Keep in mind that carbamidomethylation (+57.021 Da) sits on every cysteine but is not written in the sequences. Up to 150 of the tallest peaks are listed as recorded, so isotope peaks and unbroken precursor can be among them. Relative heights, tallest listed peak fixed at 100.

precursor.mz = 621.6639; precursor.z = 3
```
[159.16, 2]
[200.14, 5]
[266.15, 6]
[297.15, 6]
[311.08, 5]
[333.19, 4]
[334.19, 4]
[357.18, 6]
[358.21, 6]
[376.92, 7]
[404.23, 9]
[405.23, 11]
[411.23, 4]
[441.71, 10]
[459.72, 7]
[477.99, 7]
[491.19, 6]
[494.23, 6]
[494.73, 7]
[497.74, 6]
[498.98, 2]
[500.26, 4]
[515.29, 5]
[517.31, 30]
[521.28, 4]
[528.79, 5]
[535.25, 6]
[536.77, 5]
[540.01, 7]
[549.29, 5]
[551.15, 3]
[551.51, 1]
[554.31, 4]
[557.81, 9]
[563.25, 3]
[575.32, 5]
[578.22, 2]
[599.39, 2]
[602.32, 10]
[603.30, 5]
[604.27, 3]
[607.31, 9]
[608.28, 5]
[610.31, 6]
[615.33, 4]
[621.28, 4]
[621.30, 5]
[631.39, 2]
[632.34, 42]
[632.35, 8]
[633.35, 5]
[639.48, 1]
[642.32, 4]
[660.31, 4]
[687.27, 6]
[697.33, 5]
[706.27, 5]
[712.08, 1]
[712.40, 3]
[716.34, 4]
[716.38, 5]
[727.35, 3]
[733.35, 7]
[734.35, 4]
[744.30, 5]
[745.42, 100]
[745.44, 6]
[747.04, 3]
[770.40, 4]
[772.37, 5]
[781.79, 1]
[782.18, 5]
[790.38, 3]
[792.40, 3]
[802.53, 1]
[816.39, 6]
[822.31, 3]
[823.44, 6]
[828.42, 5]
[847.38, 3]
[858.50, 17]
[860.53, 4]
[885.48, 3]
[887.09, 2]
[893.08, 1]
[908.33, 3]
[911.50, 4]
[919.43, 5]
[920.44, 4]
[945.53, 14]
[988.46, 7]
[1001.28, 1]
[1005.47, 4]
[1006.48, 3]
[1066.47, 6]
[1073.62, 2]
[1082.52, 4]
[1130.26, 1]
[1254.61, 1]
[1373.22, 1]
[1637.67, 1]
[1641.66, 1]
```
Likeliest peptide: QVSLSSMGQSILDLASAR
Reliability: strong
Mods: none
Monoisotopic mass: 1861.9568 Da
Error: +7.0 ppm
Matched intensity: 43%
Backbone bonds with an ion: 11 of 17
Protein: Protein-glutamate methylesterase/protein-glutamine glutaminase 1 (cheB1, O87717)
Position in protein: 326-343
Taxon: Caulobacter vibrioides
Measured neutral mass: 1861.970 Da
Assigned peaks:
y_3 +SAR: 333.19
y_4 +A: 404.23
y_5 +L: 517.31
y_6 +D: 632.34
y_7 +L: 745.42
y_8 +I: 858.50
y_9 +S: 945.53
b_5: 515.29
b_6 +S: 602.32
b_7 +M: 733.35
b_8 +G: 790.38
b_10 +QS: 1005.47
y_10-NH3++: 528.79
b_4-NH3: 411.23
b_7-NH3: 716.34
b_8-H2O: 772.37
a_2: 200.14
b_7 iso1: 734.35
b_10 iso1: 1006.48

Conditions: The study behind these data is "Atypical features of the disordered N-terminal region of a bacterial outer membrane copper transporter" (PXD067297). Species: Caulobacter vibrioides NA1000. Sample details: strain: NA1000; medium: PYE. Cleavage enzyme: trypsin. Recorded on timsTOF Pro.